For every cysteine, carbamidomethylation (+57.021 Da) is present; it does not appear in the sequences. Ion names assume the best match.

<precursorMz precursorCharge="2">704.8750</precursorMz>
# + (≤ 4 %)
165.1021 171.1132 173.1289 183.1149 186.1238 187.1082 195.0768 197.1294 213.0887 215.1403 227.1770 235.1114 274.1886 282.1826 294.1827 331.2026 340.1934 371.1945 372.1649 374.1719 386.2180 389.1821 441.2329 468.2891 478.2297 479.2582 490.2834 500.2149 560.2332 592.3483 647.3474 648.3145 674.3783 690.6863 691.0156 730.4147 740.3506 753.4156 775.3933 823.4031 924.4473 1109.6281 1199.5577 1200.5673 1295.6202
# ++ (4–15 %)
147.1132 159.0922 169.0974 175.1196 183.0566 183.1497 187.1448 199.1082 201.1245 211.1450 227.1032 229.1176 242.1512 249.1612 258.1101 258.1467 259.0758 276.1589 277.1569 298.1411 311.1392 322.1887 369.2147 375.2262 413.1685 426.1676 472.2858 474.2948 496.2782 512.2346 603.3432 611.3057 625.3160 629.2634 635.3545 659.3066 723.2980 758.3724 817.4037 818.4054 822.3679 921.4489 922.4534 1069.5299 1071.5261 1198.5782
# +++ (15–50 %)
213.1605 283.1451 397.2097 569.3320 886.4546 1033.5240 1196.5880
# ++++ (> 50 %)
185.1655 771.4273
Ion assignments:
y1	147.1132
y2	276.1589
y3	375.2262
y4	474.2948
y5	603.3432
y6	674.3783
y7	771.4273
y7^2	386.2180
y8	886.4546
y9	1033.5240
y10	1196.5880
b2	213.1605
y2-18	258.1467
y7-18	753.4156
a2	185.1655
internal PA	169.0974
internal EV-28	201.1245
internal DP	213.0887
internal EV	229.1176
internal IY-28	249.1612
internal IY	277.1569
internal YF-28	283.1451
internal PAE	298.1411
internal YF	311.1392
internal PAEV	397.2097
internal DPAE	413.1685
internal YFD	426.1676
internal PAEVV	496.2782
Top hit: VIYFDPAEVVEK - 99%
Calculated mass: 1407.7286 Da
Precursor mass error: +4.9 ppm
Share of listed intensity explained: 56%
Bonds covered: 10 of 11
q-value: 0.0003
Protein: Yellow-h3 (101737681, A0A8R2QYY3)
Location: 391-402
Organism: Bombyx mori
Observed mass: 1407.735 Da

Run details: Organism of origin: Bombyx mori. Experimental condition: material: whole animal; time: pupa, day 3 post-pupation; stage: pupa. Enzymatic digestion was performed using trypsin. The spectra come from Orbitrap Exploris 480, and fragmentation was by HCD.